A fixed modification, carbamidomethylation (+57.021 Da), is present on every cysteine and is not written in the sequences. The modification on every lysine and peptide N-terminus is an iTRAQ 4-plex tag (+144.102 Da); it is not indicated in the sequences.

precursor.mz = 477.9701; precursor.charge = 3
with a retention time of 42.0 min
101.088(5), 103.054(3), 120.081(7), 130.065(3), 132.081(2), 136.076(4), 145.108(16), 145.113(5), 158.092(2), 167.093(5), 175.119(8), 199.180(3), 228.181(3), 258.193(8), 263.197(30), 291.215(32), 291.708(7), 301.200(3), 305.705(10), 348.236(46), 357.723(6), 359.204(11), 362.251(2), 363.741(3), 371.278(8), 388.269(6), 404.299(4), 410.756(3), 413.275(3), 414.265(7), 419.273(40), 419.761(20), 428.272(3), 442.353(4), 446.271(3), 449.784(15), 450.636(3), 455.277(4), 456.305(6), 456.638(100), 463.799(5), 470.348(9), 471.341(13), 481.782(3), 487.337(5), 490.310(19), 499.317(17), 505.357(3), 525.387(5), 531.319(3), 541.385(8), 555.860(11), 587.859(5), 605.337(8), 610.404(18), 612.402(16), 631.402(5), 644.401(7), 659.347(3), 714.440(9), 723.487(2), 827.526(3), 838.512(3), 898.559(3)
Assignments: 175.119 [y1], 359.204 [y3], 631.402 [y4], 481.782 [y7(2+)], 531.319 [y8(2+)], 587.859 [y9(2+)], 258.193 [b1], 371.278 [b2], 470.348 [b3], 541.385 [b4], 158.092 [y1-NH3], 714.440 [y5-CH4SO], 827.526 [y6-CH4SO], 898.559 [y7-CH4SO], 449.784 [y7-CH4SO(2+)], 499.317 [y8-CH4SO(2+)], 555.860 [y9-CH4SO(2+)], 442.353 [a3], 456.638 [parent-CH4SO(3+)], 145.108 [tag ion]
Peptide matches:
* LIVALM(ox)KPSR (90%)
Modifications: oxidation on M6
Calculated mass: 1430.8887 Da
Precursor error: -0.1 ppm
Share of listed intensity explained: 39%
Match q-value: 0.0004

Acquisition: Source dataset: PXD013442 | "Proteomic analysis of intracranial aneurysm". Sample organism: Homo sapiens. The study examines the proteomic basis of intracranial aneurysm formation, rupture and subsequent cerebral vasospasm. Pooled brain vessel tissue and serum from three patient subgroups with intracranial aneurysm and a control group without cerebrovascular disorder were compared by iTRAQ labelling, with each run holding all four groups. Sample details: material: brain vessel tissue; groups in itraq mix: control and three intracranial aneurysm subgroups (pooled). Proteolysis was carried out with trypsin. For these measurements the instrument was LTQ Orbitrap and fragmentation was done by HCD.